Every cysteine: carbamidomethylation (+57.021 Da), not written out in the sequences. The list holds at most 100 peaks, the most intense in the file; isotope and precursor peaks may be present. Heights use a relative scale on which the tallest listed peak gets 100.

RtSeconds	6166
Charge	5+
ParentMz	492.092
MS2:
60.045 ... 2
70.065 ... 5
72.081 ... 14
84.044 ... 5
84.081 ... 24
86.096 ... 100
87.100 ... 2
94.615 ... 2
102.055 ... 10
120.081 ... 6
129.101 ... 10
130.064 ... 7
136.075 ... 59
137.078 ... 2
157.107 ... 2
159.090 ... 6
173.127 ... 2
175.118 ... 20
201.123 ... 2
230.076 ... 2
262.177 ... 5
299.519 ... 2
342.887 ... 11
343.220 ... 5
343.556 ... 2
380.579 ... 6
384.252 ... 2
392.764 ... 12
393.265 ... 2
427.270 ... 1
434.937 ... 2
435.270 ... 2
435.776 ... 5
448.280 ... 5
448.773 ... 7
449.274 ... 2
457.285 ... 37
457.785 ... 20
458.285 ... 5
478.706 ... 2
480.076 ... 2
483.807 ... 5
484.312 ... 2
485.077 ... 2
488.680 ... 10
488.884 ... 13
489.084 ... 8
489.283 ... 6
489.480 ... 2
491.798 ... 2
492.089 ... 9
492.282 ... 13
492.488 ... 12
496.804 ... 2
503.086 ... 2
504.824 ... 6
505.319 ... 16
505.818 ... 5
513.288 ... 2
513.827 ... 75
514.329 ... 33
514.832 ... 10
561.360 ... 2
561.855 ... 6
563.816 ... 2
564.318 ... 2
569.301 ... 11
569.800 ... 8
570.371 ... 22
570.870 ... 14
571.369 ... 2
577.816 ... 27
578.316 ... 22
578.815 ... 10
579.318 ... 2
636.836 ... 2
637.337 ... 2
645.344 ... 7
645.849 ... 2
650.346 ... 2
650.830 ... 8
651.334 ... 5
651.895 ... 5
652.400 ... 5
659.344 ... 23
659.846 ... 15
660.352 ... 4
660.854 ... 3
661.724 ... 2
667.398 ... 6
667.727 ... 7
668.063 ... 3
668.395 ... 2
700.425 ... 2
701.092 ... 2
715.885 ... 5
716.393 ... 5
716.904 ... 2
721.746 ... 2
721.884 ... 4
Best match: KDNVIRLWEYLLELLRARR
Conf.: highly likely
PTMs: none
Monoisotopic mass: 2455.4176 Da
Bond coverage: 9 of 18
Species: Homo sapiens
Neutral mass: 2455.424 Da
Ion assignments:
175.118	y1
392.764	y6^2+
262.177	y6^3+
457.285	y7^2+
513.827	y8^2+
342.887	y8^3+
570.371	y9^2+
380.579	y9^3+
651.895	y10^2+
434.937	y10^3+
667.398	y15^3+
700.425	y16^3+
513.288	b8^2+
577.816	b9^2+
659.344	b10^2+
715.885	b11^2+
157.107	y1-H2O
384.252	y6-NH3^2+
448.280	y7-H2O^2+
448.773	y7-NH3^2+
504.824	y8-H2O^2+
505.319	y8-NH3^2+
561.360	y9-H2O^2+
561.855	y9-NH3^2+
569.301	b9-NH3^2+
650.346	b10-H2O^2+
650.830	b10-NH3^2+
488.680	precursor-NH3^5+
492.089	precursor^5+
230.076	DN internal
72.081	immonium V
84.044	immonium E-H2O
84.081	immonium K-NH3
86.096	immonium L/I
102.055	immonium E
136.075	immonium Y
159.090	immonium W
87.100	immonium L/I 13C
137.078	immonium Y 13C
343.220	y8^3+ 13C
343.556	y8^3+ 13C2
393.265	y6^2+ 13C
435.270	y10^3+ 13C
449.274	y7-NH3^2+ 13C
457.785	y7^2+ 13C
458.285	y7^2+ 13C2
488.884	precursor-NH3^5+ 13C
489.084	precursor-NH3^5+ 13C2
489.283	precursor-NH3^5+ 13C3
505.818	y8-NH3^2+ 13C
514.329	y8^2+ 13C
514.832	y8^2+ 13C2
569.800	b9-NH3^2+ 13C
570.870	y9^2+ 13C
571.369	y9^2+ 13C2
578.316	b9^2+ 13C
578.815	b9^2+ 13C2
579.318	b9^2+ 13C3
651.334	b10-NH3^2+ 13C
652.400	y10^2+ 13C
659.846	b10^2+ 13C
660.352	b10^2+ 13C2
660.854	b10^2+ 13C3
667.727	y15^3+ 13C
668.063	y15^3+ 13C2
668.395	y15^3+ 13C3
716.393	b11^2+ 13C

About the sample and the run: Biological source: Homo sapiens. Recorded for this sample: strain: U2OS; material: cells; method: SILAC labelling, Q Exactive. Digestion of the proteins employed trypsin. The technique used to fragment the peptides was HCD.